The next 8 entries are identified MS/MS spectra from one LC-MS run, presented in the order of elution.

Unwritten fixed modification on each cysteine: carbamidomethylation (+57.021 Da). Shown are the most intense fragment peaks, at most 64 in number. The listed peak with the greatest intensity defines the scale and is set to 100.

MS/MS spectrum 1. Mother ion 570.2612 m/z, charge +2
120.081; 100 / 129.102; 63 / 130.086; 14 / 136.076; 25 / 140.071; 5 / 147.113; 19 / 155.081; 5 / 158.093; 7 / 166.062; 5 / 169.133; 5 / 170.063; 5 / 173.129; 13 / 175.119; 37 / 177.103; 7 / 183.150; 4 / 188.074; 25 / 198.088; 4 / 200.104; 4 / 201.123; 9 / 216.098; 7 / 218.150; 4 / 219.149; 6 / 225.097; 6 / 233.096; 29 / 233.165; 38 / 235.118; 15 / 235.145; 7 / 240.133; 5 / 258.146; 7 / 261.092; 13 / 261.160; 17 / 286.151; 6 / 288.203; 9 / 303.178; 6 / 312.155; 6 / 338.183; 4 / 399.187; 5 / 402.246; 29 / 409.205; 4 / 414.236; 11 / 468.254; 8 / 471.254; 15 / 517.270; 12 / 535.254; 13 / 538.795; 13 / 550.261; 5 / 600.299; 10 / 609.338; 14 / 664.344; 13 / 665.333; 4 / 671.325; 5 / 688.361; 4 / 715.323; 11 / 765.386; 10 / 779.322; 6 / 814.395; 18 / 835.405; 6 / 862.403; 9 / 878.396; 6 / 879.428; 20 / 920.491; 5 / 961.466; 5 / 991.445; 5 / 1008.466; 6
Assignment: MENTFDVQR
Reliability: 99%
Alternative assignments: none
Order not shown by the fragments: none
Annotated peaks: y1+ 175.119, y2+ 303.178, y3+ 402.246, y4+ 517.270, y5+ 664.344, y6+ 765.386, y7+ 879.428, y8+ 1008.466, b2+ 261.092, y1-NH3+ 158.093, y2-NH3+ 286.151, y7-NH3+ 862.403, y8-NH3+ 991.445, a2+ 233.096, imm. F 120.081

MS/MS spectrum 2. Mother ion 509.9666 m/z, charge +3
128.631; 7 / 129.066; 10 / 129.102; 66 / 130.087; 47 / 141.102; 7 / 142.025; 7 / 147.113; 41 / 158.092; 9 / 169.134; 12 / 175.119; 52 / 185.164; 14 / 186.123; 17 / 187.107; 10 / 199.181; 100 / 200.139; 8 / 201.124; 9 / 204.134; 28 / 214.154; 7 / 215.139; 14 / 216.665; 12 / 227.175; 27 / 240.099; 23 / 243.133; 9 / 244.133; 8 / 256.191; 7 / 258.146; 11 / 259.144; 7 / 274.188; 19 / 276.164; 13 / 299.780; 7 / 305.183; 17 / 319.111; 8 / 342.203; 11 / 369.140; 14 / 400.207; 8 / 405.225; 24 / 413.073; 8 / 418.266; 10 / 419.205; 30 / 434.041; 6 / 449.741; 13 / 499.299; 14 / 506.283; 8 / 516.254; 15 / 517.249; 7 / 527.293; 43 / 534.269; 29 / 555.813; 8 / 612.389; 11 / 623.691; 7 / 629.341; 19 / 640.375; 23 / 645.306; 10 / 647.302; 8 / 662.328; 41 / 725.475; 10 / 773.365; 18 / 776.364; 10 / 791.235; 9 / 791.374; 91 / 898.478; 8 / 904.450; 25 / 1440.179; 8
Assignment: IRREDEVIVLTGK
Reliability: 99%
Alternative assignments: none
Order not shown by the fragments: I1-E6
Annotated peaks: y1+ 147.113, y2+ 204.134, y3+ 305.183, y4+ 418.266, b6++ 400.207, b7+ 898.478, b7++ 449.741, b8++ 506.283, b9++ 555.813, y1-H2O+ 129.102, y1-NH3+ 130.087, y2-H2O+ 186.123, y2-NH3+ 187.107, y4-NH3++ 201.124

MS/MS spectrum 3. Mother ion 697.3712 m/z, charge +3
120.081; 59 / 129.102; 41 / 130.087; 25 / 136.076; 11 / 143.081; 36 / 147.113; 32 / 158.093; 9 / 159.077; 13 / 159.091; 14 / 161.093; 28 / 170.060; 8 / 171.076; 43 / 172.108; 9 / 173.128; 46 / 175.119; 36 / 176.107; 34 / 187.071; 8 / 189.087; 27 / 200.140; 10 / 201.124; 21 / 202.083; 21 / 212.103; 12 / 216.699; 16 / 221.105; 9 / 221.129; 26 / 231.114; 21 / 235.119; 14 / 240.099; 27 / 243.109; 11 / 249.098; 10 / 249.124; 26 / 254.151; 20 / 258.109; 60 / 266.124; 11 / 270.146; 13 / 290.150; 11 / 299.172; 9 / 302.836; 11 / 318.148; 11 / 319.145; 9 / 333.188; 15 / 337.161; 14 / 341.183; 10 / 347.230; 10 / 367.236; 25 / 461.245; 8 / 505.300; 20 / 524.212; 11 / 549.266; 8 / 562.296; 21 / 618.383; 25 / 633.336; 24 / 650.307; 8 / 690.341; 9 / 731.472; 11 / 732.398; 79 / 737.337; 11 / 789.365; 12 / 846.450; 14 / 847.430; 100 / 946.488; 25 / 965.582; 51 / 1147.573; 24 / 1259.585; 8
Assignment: STSLSANQAHQPHLLGTSLK
Reliability: 90%
Alternative assignments: none
Order not shown by the fragments: S1-T2, S3-Q11, P12-H13, G16-T17, S18-L19
Annotated peaks: y1+ 147.113, y3+ 347.230, y5+ 505.300, y6+ 618.383, y7+ 731.472, y9+ 965.582, b2+ 189.087, y1-H2O+ 129.102, y1-NH3+ 130.087, b2-H2O+ 171.076, b3-H2O+ 258.109, a2+ 161.093, internal QAH 337.161

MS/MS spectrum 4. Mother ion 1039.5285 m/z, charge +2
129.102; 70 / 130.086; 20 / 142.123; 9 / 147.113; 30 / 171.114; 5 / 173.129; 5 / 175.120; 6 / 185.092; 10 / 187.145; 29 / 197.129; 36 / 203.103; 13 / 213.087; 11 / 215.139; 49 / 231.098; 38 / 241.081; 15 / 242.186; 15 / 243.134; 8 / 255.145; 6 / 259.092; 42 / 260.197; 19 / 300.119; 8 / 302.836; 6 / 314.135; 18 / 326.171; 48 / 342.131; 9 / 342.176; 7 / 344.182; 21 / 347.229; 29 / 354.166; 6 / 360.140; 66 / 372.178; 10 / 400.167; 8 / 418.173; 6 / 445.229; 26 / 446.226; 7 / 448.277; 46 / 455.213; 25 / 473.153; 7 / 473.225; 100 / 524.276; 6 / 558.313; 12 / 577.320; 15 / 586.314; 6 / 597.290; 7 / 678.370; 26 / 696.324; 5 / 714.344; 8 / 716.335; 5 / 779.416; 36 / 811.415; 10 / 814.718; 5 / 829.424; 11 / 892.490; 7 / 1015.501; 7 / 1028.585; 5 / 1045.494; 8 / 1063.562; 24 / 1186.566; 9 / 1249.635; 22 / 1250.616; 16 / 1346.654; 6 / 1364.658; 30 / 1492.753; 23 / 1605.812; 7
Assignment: ITEEIKDGEGNITTETSLK
Reliability: 99%
Alternative assignments: none
Order not shown by the fragments: I1-T2, G8-E9, G10-N11
Annotated peaks: y1+ 147.113, y2+ 260.197, y3+ 347.229, y4+ 448.277, y5+ 577.320, y6+ 678.370, y7+ 779.416, y8+ 892.490, y10+ 1063.562, y12+ 1249.635, y13+ 1364.658, y14+ 1492.753, b2+ 215.139, b3+ 344.182, b4+ 473.225, b5+ 586.314, b7+ 829.424, b9+ 1015.501, b11+ 1186.566, y1-H2O+ 129.102, y1-NH3+ 130.086, y2-H2O+ 242.186, y13-H2O+ 1346.654, b2-H2O+ 197.129, b3-H2O+ 326.171, b4-H2O+ 455.213, b7-H2O+ 811.415, a2+ 187.145, a4+ 445.229, a5+ 558.313, internal TT-H2O 185.092, internal TT 203.103, internal TE-H2O 213.087, internal TE 231.098, internal EE-H2O 241.081, internal EI 243.134, internal EE 259.092, internal TEE-H2O 342.131, internal EEI-H2O 354.166, internal TEE 360.140, internal EEI 372.178

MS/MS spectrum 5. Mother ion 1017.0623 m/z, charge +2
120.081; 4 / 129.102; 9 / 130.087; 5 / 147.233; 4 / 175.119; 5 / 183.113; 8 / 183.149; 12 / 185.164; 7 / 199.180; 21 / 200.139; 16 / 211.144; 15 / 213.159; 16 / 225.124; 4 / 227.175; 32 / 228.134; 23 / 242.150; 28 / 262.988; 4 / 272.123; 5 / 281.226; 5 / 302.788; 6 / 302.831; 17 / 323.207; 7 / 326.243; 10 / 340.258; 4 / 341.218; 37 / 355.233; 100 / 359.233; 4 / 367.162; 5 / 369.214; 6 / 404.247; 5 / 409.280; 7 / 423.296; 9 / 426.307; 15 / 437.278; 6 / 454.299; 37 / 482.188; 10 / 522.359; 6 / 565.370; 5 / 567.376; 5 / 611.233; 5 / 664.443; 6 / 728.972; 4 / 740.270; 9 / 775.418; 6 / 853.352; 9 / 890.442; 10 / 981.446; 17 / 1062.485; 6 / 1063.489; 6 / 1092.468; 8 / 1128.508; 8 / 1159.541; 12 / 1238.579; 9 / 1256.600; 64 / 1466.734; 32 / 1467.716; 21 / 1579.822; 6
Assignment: ILQVLPLPPGDDEELKEK
Reliability: 99%
Alternative assignments: none
Order not shown by the fragments: G10-D11, E13-L15, K16-K18
Annotated peaks: y3+ 404.247, y6+ 775.418, y7+ 890.442, y9+ 1062.485, y10+ 1159.541, y11+ 1256.600, y13+ 1466.734, y14+ 1579.822, b2+ 227.175, b3+ 355.233, b4+ 454.299, b5+ 567.376, b6+ 664.443, y1-H2O+ 129.102, y1-NH3+ 130.087, y11-H2O+ 1238.579, b4-NH3+ 437.278, a2+ 199.180, a4+ 426.307, internal LP-CO 183.149, internal VL-CO 185.164, internal QV-CO 200.139, internal LP 211.144, internal VL 213.159, internal QV 228.134, internal LQ 242.150, internal LQV 341.218, internal PPGD 367.162, internal VLPL 423.296, internal PPGDD 482.188, internal PPGDDE 611.233, y9+ 13C 1063.489

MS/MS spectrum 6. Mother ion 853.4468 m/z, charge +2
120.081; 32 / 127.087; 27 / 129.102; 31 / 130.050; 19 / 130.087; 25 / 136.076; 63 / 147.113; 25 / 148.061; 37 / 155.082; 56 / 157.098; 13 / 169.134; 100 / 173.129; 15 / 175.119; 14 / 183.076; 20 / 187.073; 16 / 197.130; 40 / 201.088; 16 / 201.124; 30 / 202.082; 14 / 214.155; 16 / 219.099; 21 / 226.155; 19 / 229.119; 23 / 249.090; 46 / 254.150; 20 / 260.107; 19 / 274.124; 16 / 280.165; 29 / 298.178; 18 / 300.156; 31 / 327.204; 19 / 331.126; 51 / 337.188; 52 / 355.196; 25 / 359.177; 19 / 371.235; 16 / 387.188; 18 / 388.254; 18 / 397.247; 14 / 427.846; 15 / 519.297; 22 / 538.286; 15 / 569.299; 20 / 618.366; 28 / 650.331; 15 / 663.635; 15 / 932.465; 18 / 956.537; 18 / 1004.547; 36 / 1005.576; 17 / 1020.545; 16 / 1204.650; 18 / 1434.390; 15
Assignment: M[Oxidation]TGPVTVGETVVMQIK
Reliability: 90%
Alternative assignments: none
Order not shown by the fragments: M1-T2, G3-V5, T6-V7, G8-V11, Q14-I15
Annotated peaks: y1+ 147.113, y3+ 388.254, y4+ 519.297, y5+ 618.366, y9+ 1004.547, y11+ 1204.650, b2+ 249.090, y1-H2O+ 129.102, y1-NH3+ 130.087

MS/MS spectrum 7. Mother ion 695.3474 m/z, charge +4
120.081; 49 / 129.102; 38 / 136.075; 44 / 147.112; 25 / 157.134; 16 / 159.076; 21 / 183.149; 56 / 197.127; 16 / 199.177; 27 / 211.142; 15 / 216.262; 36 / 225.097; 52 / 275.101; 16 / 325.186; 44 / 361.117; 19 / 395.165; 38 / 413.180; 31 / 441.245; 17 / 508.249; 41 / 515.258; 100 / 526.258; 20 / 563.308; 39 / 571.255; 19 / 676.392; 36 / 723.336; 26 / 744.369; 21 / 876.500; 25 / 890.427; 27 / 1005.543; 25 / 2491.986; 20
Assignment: SHSTIQSAEPLNMDYVESLLSSNKK
Reliability: 90%
Alternative assignments: none
Order not shown by the fragments: S1-H2, S3-T4, Q6-V16, S18-L19, S21-K24
Annotated peaks: y1+ 147.112, y5+ 563.308, y6+ 676.392, y8+ 876.500, y9+ 1005.543, b2+ 225.097, b4+ 413.180, b5+ 526.258, y1-H2O+ 129.102, b4-H2O+ 395.165, b5-H2O+ 508.249, b7-H2O+ 723.336, internal SA 159.076, internal PL-CO 183.149, internal PL 211.142, internal PLN 325.186, internal NMD 361.117, imm. Y 136.075

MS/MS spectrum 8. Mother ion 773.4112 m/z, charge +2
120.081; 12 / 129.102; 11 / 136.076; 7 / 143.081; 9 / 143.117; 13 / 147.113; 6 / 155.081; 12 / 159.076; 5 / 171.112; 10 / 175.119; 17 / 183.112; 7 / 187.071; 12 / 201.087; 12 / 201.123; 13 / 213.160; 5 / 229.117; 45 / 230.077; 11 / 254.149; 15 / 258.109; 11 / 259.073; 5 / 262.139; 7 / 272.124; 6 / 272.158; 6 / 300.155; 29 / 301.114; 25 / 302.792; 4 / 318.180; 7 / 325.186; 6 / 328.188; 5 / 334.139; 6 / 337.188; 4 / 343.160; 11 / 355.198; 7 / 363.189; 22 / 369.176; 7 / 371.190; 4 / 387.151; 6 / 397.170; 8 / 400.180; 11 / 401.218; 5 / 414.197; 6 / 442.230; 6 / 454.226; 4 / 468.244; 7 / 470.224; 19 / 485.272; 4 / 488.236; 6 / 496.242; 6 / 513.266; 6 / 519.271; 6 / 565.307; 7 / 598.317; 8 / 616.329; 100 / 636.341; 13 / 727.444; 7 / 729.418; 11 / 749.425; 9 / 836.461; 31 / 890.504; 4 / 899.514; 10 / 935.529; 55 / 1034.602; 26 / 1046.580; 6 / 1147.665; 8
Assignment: LDAAEFGIIPGVTDK
Reliability: 99%
Alternative assignments: none
Order not shown by the fragments: L1-D2, G7-I8, G11-V12
Annotated peaks: y1+ 147.113, y2+ 262.139, y3+ 363.189, y5+ 519.271, y6+ 616.329, y7+ 729.418, y9+ 899.514, y10+ 1046.580, b2+ 229.117, b3+ 300.155, b4+ 371.190, y1-H2O+ 129.102, y6-H2O+ 598.317, a2+ 201.123, a3+ 272.158, internal PGV 254.149, internal DAA 258.109, internal AAE 272.124, internal FGI 318.180, internal EFG 334.139, internal PGVT 355.198, internal DAAE 387.151, internal PGVTD 470.224, imm. F 120.081
Probably mixed in: VANDLVVSLAYQVR/2 at m/z 773.93, with b2+ 171.112, y1+ 175.119, b4+ 400.180, b5+ 513.266, y4+ 565.307, y5+ 636.341, y6+ 749.425, y7+ 836.461, y8+ 935.529, y9+ 1034.602

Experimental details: Species in the dataset: Candida albicans and Proteus mirabilis HI4320. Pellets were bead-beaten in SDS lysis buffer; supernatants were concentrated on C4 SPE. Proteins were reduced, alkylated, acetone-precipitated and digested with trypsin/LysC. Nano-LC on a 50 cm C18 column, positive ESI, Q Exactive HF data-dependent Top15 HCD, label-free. Conditions of this sample: strain: HI4320; medium: KBM cell culture medium; treatment: none (unconditioned medium); time: 5 h. For digestion, trypsin was used. The instrument in this experiment was Q Exactive HF.